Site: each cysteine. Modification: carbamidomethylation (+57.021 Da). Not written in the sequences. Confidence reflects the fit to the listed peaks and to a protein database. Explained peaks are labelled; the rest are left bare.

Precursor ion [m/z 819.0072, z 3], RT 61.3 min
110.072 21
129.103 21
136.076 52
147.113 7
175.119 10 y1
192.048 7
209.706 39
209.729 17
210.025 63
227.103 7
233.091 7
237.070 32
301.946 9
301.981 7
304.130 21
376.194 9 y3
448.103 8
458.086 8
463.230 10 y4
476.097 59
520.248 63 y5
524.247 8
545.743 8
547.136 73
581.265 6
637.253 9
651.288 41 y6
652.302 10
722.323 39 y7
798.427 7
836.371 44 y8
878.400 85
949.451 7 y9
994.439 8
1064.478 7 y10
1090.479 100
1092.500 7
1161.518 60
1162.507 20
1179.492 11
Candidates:
1. CKNNDEEESGLDDLNAMGSSNR - high, 90%
Modifications: only the fixed ones; Explained intensity: 22%; Cleavages seen: 9 of 21; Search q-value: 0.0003

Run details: Source organism: Arabidopsis thaliana. Peptides were generated by digestion with trypsin. Instrument used: Q Exactive HF. Fragmentation used: HCD.